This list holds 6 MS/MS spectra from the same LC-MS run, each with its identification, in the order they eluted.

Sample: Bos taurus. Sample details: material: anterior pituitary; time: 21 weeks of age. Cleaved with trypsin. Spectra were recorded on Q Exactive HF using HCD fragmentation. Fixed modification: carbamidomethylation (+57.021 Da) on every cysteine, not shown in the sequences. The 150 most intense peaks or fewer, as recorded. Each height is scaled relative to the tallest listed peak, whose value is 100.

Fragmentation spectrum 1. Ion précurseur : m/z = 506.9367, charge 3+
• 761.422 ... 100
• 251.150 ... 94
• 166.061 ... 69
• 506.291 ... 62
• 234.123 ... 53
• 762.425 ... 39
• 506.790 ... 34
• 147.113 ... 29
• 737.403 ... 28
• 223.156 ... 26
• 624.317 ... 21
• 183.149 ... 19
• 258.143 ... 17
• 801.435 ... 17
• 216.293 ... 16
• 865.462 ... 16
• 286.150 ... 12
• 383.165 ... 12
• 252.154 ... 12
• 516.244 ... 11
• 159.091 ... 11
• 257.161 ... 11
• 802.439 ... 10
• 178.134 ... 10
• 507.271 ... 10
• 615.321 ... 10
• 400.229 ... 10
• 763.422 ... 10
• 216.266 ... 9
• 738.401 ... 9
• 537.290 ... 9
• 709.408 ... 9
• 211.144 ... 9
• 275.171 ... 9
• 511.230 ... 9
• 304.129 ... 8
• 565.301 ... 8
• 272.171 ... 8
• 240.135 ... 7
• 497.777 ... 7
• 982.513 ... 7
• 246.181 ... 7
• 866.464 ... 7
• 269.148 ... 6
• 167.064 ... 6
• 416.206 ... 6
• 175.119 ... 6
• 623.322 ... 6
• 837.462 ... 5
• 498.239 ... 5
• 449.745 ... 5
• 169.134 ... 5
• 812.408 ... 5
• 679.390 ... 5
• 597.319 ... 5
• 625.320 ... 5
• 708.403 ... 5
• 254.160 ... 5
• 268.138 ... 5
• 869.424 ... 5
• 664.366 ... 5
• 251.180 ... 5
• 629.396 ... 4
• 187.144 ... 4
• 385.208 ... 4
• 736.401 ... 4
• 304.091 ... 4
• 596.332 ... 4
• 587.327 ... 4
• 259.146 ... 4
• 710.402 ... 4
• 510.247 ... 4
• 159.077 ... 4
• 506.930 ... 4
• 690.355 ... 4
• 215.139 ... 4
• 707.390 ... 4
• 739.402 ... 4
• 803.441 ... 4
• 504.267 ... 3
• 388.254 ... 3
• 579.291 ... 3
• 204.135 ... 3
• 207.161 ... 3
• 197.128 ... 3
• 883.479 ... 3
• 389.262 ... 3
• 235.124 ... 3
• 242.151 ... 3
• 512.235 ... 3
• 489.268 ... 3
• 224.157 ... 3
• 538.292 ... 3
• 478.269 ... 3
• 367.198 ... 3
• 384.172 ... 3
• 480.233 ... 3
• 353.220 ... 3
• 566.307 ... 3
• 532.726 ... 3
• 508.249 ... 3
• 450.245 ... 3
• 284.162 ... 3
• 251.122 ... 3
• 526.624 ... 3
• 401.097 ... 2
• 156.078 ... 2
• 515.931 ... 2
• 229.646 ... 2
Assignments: y1 at 175.119; y2 at 272.171; y3 at 400.229; y4 at 537.290; y4^2+ at 269.148; y6 at 707.390; b3 at 416.206; b7 at 812.408; b8 at 869.424; b9 at 982.513; b11^2+ at 624.317; y2-18 at 254.160; b11-18^2+ at 615.321; y4 isotope at 538.292
Proposed peptide: MRQPLGEGLHQPR (confidence 90%)
Mods: none
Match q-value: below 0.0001
Neutral mass: 1517.788 Da

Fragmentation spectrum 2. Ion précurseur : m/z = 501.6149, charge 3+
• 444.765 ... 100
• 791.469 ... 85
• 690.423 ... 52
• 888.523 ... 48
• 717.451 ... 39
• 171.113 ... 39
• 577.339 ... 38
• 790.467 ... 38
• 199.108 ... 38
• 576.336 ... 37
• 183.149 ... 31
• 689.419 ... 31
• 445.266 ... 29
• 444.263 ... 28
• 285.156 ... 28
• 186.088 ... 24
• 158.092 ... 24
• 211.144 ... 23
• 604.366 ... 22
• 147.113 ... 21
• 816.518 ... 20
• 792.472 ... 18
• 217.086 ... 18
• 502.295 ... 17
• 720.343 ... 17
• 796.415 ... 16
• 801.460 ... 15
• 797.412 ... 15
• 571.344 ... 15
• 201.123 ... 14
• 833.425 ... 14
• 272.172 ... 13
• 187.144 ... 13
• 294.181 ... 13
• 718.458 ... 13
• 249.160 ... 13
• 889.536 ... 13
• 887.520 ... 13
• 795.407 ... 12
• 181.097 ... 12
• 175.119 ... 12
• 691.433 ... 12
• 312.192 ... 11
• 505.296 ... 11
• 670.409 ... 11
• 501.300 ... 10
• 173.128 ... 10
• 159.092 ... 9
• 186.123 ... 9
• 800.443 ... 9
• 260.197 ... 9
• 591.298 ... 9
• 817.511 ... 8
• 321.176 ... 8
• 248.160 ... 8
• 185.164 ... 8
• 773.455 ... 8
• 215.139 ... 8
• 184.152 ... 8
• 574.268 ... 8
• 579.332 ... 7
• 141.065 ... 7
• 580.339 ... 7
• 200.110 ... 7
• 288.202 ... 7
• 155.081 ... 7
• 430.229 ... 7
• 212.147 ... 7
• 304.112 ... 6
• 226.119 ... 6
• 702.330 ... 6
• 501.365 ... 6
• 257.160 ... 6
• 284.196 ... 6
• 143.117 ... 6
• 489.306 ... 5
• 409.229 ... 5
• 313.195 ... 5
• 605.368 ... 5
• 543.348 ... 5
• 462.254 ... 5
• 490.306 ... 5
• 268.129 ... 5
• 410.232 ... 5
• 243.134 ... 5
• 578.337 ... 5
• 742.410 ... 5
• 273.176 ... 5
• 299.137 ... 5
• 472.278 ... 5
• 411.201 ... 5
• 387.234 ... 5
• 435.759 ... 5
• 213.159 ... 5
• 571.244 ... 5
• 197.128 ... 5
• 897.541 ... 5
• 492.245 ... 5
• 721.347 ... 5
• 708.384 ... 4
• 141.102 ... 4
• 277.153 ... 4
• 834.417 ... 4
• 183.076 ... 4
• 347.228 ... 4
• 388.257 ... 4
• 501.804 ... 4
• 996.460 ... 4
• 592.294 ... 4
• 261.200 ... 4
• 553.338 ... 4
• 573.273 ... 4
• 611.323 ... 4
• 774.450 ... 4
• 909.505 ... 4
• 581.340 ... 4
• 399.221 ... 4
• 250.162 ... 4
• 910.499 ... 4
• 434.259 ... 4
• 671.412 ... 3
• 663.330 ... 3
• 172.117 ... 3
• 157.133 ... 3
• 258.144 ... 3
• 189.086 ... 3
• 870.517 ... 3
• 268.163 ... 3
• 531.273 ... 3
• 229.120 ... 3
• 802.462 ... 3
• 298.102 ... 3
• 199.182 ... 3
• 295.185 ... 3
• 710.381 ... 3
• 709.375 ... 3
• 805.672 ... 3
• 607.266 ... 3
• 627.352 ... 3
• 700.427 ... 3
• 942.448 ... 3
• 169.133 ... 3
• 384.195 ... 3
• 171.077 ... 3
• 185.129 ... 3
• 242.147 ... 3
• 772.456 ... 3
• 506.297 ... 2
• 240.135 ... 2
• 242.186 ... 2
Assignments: y1 at 147.113; y2 at 248.160; y3 at 347.228; y4 at 462.254; y5 at 591.298; y6 at 720.343; y7 at 833.425; b2 at 242.186; b4 at 472.278; b5 at 571.344; b6 at 670.409; y5-17 at 574.268; y6-18 at 702.330; b5-18 at 553.338; a5 at 543.348; b6 isotope at 671.412; y6 isotope at 721.347
Proposed peptide: KITEVVLEEDVTK (confidence 90%)
Mods: none
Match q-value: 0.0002
Neutral mass: 1501.823 Da
Likely co-fragmented peptide: IPTISTQLK, charge 2, m/z 500.81; its peaks: b2 at 211.144; y2 at 260.197; b3 at 312.192; y3 at 388.257; y4 at 489.306; y5 at 576.336; y6 at 689.419; y7 at 790.467; y8 at 887.520

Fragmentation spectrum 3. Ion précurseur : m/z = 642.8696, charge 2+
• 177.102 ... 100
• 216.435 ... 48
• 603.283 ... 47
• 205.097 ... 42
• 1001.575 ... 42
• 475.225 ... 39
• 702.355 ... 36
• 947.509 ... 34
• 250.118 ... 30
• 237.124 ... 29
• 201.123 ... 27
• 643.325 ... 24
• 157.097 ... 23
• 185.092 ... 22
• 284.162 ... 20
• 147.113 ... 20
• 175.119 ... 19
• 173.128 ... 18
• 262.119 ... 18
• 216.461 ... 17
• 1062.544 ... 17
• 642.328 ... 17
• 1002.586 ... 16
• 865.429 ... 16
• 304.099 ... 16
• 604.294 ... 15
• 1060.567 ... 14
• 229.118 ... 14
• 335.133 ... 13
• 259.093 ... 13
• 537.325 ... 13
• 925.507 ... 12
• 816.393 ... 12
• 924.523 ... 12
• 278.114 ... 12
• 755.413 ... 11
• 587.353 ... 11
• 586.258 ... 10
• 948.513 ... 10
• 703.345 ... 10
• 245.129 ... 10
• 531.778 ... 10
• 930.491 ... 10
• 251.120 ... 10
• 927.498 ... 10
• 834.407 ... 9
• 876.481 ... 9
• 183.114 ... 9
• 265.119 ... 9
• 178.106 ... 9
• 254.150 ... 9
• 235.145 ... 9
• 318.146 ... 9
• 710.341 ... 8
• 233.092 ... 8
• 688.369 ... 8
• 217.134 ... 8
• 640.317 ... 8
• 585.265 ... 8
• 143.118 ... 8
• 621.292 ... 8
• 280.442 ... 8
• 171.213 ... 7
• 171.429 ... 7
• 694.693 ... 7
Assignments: y1 at 147.113; y6 at 587.353; y10 at 1001.575; b2 at 185.092; b3 at 284.162; a2 at 157.097; y10 isotope at 1002.586
Proposed peptide: SPVPFAVANGVVK (confidence 90%)
Mods: none
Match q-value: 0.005
Neutral mass: 1283.725 Da

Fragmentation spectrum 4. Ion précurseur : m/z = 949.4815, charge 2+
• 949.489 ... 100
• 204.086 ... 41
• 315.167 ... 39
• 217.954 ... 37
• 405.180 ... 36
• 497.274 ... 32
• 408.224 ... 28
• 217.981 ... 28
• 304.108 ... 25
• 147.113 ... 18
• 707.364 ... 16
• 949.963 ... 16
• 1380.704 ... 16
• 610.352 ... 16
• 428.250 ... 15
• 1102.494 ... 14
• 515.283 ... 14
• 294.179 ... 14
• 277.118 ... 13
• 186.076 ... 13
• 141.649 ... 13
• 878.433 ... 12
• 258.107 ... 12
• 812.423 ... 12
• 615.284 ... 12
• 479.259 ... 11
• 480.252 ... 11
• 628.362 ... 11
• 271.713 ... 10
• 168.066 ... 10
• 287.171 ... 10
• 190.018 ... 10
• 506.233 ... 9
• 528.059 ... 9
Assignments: y1 at 147.113; y2 at 294.179; y3 at 408.224; y12 at 1380.704; b2 at 277.118; b3 at 405.180; int. SAK at 287.171; int. AKD at 315.167
Proposed peptide: FEQLSESAKDELINFK (confidence 90%)
Mods: none
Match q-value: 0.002
Neutral mass: 1896.948 Da

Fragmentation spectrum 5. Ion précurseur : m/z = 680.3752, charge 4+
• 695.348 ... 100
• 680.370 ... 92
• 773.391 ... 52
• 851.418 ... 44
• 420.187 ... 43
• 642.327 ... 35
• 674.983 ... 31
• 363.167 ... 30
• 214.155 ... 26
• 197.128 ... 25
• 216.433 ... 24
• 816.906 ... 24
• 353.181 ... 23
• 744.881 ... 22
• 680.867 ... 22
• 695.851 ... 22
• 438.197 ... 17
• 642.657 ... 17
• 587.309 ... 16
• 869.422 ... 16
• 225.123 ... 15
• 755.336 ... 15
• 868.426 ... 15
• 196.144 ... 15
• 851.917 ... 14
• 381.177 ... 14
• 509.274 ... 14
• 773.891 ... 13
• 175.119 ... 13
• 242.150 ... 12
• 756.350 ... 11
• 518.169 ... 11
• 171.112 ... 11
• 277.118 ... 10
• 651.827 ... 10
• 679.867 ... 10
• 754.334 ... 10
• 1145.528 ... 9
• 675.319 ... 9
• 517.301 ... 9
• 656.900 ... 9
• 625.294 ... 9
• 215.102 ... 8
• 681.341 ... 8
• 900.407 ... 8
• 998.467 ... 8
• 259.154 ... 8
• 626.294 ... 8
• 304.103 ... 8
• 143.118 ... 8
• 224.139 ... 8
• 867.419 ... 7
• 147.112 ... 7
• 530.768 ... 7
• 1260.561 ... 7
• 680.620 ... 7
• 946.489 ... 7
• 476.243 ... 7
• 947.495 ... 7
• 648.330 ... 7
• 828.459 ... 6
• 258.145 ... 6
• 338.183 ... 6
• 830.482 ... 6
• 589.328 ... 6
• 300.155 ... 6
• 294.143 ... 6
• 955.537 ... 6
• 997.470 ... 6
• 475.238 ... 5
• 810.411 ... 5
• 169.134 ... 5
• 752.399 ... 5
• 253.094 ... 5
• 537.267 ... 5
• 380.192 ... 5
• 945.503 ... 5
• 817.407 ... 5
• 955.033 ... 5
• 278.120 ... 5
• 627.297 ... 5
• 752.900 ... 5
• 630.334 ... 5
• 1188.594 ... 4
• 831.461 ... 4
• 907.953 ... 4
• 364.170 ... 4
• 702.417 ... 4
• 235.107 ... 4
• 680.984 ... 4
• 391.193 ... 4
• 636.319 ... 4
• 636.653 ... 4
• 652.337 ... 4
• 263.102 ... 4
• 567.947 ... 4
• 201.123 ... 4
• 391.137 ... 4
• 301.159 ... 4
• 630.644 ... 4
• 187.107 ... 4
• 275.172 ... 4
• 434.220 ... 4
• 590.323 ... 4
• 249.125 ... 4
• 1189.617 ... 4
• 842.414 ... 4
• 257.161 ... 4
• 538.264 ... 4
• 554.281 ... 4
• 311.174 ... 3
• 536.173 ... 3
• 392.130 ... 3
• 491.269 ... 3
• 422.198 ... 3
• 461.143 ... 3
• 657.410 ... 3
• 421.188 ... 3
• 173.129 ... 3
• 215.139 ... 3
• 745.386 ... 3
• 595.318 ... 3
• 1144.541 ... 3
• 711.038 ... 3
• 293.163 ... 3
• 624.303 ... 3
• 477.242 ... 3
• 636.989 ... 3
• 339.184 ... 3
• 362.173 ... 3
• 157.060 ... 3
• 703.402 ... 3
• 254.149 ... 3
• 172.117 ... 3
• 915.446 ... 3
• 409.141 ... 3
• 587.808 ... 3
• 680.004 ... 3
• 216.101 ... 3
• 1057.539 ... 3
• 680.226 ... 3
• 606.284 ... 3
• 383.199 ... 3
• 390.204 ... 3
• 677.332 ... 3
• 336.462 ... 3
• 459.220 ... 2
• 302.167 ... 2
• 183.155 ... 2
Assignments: y1 at 147.112; y2 at 275.172; y7 at 830.482; y11^2+ at 656.900; y14^2+ at 828.459; y17^2+ at 955.033; b7 at 810.411; b8 at 867.419; b8^2+ at 434.220; b17^3+ at 630.334; b19^3+ at 711.038; y2-18 at 257.161; y2-17 at 258.145; b5-18 at 554.281; b9-18 at 946.489; b13-17^2+ at 695.348; b19-17^2+ at 1057.539; p^4+ at 680.370; p^4+ isotope at 680.620; p^4+ 2nd isotope at 680.867; b13-17^2+ isotope at 695.851; b9-18 isotope at 947.495; y17^2+ isotope at 955.537
Proposed peptide: KTNVETHGPVVEDNRLVELISLQK (confidence 90%)
Mods: none
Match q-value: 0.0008
Neutral mass: 2717.472 Da
Likely co-fragmented peptide: VDFELESFSER, charge 2, m/z 679.32; its peaks: y1 at 175.119; b2 at 215.102; b3 at 362.173; y3 at 391.193; y4 at 538.264; y5 at 625.294; y6 at 754.334

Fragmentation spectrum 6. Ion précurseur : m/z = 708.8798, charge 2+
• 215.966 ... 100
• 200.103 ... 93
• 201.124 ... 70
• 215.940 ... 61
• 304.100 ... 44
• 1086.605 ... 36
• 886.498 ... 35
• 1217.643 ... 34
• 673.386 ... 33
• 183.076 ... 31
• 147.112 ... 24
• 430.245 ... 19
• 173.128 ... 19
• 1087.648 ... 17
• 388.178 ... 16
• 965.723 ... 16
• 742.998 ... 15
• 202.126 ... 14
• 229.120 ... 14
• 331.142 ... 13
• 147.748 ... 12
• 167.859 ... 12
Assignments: y1 at 147.112; y6 at 673.386; y8 at 886.498; y10 at 1086.605; y11 at 1217.643; b2 at 200.103; b3 at 331.142; y2-17 at 201.124; b2-17 at 183.076; y2-17 isotope at 202.126
Proposed peptide: AQMSLNVLNDLAK (confidence 90%)
Mods: none
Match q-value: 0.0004
Neutral mass: 1415.745 Da